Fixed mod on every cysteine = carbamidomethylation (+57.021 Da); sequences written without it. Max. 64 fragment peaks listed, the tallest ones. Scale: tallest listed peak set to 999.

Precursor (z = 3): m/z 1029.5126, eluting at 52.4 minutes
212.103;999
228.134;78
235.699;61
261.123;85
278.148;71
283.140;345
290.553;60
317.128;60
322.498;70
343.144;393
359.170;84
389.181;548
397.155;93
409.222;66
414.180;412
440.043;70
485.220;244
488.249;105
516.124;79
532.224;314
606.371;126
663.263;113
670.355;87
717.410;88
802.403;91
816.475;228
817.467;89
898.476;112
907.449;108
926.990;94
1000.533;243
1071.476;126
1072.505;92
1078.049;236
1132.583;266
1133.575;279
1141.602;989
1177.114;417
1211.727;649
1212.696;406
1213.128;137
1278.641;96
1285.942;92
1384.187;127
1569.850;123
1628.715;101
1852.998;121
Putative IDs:
1. [+42.0106]-MFPNMAAPGQFGPETQEPGLKVWRVEK | fairly high
Formula: C140H212N36O39S2 | Mass error: +0.2 ppm | Bond coverage: 11 of 26 | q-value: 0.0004 | Protein match: Macrophage-capping protein (LOC106608675, A0A1S3SD32) | Position in protein: 18-44 | Protein's organism: Salmo salar
Ions assigned: 283.140 -> int(PGQ); 317.128 -> int(NMA); 343.144 -> int(PNM); 359.170 -> int(FPN); 414.180 -> int(PNMA); 485.220 -> int(PNMAA); 532.224 -> b4; 606.371 -> y10^2+; 663.263 -> b5; 717.410 -> y5; 816.475 -> y6; 898.476 -> y15^2+; 926.990 -> y16^2+; 1000.533 -> y17^2+; 1132.583 -> y20-H2O^2+; 1141.602 -> y20^2+; 1177.114 -> y21^2+; 1211.727 -> y10; 1569.850 -> y13; 1852.998 -> y16

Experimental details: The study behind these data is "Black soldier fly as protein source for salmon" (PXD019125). The sample was prepared from Salmo salar. The sample: material: skin mucus; time: 7 weeks of feeding. Protein digestion was performed with trypsin. MS/MS on Q Exactive, fragmentation by HCD.